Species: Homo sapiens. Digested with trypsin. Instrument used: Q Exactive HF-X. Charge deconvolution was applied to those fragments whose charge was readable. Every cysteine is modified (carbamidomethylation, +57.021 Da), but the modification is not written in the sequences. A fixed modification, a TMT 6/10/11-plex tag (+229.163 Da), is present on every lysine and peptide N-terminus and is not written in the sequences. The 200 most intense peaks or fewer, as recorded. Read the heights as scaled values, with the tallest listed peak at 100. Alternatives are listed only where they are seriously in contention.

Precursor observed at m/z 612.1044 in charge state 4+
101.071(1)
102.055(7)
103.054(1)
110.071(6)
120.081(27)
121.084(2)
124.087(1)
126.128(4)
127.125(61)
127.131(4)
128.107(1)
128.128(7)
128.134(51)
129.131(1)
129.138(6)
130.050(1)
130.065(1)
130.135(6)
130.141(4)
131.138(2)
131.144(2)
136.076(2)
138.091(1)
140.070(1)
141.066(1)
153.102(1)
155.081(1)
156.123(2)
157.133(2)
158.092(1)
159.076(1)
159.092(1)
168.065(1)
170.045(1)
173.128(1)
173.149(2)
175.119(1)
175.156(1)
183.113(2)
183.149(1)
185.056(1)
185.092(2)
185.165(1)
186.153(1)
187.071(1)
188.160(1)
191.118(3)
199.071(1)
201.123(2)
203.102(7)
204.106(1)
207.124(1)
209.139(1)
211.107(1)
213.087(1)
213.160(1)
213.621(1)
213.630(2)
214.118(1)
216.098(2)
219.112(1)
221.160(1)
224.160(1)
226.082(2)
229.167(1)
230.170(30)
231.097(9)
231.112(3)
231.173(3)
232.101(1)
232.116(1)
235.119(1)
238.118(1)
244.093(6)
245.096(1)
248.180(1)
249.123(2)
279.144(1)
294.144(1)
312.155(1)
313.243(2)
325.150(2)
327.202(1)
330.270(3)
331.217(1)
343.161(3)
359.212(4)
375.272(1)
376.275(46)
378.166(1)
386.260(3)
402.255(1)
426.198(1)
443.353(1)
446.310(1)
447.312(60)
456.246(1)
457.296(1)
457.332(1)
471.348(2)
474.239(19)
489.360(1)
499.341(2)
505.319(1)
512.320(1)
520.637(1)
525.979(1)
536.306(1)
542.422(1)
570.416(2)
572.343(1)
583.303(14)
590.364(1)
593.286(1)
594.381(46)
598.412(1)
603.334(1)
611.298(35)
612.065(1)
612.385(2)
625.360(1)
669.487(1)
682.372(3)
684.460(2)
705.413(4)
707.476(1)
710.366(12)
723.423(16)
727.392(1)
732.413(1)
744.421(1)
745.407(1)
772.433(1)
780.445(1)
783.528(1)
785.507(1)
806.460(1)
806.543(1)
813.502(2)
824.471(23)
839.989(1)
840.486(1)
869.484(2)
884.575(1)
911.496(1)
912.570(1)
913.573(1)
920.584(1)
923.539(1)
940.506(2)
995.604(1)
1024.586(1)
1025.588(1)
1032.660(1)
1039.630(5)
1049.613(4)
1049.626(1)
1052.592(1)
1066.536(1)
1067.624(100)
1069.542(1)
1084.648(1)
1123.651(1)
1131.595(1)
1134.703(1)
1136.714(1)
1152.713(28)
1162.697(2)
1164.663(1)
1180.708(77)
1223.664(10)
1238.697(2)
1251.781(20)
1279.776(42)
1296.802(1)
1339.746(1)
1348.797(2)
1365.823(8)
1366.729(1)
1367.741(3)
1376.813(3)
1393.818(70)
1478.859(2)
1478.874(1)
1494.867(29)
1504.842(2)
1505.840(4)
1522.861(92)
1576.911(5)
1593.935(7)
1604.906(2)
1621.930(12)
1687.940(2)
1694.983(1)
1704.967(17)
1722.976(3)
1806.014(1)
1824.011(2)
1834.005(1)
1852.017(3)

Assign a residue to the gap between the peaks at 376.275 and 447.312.
Between the peaks lies a gap of 71.037, matching alanine (A), for which the residue mass is 71.037.

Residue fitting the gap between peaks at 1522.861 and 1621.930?
A residue mass of 99.068, that of valine (V), matches the observed gap of 99.069.

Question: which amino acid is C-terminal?
It is lysine (K).

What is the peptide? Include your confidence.
EDHVKLVNEVTEFAK [0.99]

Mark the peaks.
102.055 is imm. E | 110.071 is imm. H | 120.081 is imm. F | 121.084 is imm. F isotope | 126.128 is tag reporter | 127.125 is tag reporter | 127.131 is tag reporter | 128.128 is tag reporter | 128.134 is tag reporter | 129.131 is tag reporter | 129.138 is tag reporter | 130.135 is tag reporter | 130.141 is tag reporter | 131.138 is tag reporter | 131.144 is tag reporter | 173.128 is internal VT-CO | 183.113 is internal VT-H2O | 185.165 is internal LV-CO | 191.118 is internal FA-CO | 201.123 is internal VT | 203.102 is internal TE-CO | 204.106 is internal TE-CO isotope | 213.087 is internal TE-H2O | 213.160 is internal LV | 214.118 is internal VN | 216.098 is internal NE-CO | 219.112 is internal FA | 224.160 is y2++ | 226.082 is internal NE-H2O | 230.170 is tag ion | 231.097 is internal TE | 231.173 is tag ion isotope | 232.101 is internal TE isotope | 244.093 is internal NE | 245.096 is internal NE isotope | 325.150 is internal VNE-H2O | 327.202 is internal LVN | 331.217 is a1 | 343.161 is internal VNE | 359.212 is b1 | 376.275 is y1 | 378.166 is internal TEF | 443.353 is internal KL-CO | 447.312 is y2 | 456.246 is internal LVNE | 457.332 is internal VK | 471.348 is internal KL | 474.239 is b2 | 570.416 is internal VKL | 583.303 is a3 | 593.286 is b3-H2O | 594.381 is y3 | 669.487 is internal VKLV | 682.372 is a4 | 684.460 is internal KLVN | 705.413 is y4-H2O | 707.476 is internal HVKL | 710.366 is b4 | 723.423 is y4 | 806.460 is y5-H2O | 824.471 is y5 | 923.539 is y6 | 1039.630 is a5 | 1049.613 is b5-H2O | 1067.624 is b5 | 1152.713 is a6 | 1162.697 is b6-H2O | 1180.708 is b6 | 1251.781 is a7 | 1279.776 is b7 | 1365.823 is a8 | 1393.818 is b8 | 1494.867 is a9 | 1504.842 is b9-H2O | 1505.840 is b9-NH3 | 1522.861 is b9 | 1593.935 is a10 | 1604.906 is b10-NH3 | 1621.930 is b10 | 1694.983 is a11 | 1704.967 is b11-H2O | 1722.976 is b11 | 1834.005 is b12-H2O | 1852.017 is b12

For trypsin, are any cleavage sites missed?
The enzyme failed to cut after K5, giving a count of 1.

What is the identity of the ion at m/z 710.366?
Peak at m/z 710.366, assigned b4: the first 4 residues (EDHV), charge 1+.

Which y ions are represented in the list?
y1, y2, y3, y4, y5 and y6.